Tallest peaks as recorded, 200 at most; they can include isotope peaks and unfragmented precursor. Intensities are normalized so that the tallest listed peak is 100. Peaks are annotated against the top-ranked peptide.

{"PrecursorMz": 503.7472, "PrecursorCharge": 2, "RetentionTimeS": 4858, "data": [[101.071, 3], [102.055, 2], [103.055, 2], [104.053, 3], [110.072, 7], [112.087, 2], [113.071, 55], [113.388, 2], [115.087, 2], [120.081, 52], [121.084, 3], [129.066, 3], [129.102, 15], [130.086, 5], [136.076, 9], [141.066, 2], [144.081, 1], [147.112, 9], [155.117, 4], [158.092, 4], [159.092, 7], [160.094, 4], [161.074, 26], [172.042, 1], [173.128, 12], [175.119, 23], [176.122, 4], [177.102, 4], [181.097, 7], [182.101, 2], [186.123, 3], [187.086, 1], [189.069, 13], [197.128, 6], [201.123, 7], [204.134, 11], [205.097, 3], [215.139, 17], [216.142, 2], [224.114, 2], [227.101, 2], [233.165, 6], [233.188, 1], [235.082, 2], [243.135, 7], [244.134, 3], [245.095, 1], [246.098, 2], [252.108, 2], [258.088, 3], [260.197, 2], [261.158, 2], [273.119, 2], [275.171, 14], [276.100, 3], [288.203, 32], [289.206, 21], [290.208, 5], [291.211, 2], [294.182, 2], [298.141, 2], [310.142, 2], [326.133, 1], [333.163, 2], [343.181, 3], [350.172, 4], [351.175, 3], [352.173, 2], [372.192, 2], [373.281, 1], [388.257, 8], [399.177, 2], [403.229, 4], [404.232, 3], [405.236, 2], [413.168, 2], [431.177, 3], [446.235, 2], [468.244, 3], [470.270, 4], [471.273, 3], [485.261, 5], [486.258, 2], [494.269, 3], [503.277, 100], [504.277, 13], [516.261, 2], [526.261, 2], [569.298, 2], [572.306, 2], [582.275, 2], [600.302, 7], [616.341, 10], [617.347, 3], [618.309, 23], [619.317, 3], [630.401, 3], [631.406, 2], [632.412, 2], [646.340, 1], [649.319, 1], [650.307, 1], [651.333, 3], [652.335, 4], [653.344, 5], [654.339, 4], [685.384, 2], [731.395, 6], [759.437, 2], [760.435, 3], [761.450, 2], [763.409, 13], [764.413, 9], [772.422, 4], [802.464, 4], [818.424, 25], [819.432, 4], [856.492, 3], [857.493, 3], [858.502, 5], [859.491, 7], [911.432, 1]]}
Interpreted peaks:
mz,ion
104.053,imm M
129.102,y(1)-18
130.086,y(1)-17
147.112,y(1)
161.074,a(2)
186.123,y(2)-18
189.069,b(2)
204.134,y(2)
258.088,b(3)-18
275.171,y(3)
276.100,b(3)
388.257,y(4)
431.177,internal SIS(fo)D
486.258,y(5)-17
600.302,y(6)-18
618.309,y(6)
619.317,y(6)+i
731.395,y(7)
818.424,y(8)
819.432,y(8)+i
First choice: GMSIS(fo)DLAGK - 0.90
Modifications: formylation on S5; Matched intensity: 23%; Bond coverage: 7 of 9; Protein: MICOS complex subunit Mic60 (Immt, Q8CAQ8); Position in protein: 385-394; Protein's organism: Mus musculus; Observed mass: 1005.480 Da

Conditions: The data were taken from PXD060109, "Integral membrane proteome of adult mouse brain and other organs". The specimen is from Mus musculus. Sample details: genotype: wild type; material: heart; extract: integral membrane fraction (carbonate-extracted); time: adult. Protein cleavage by trypsin.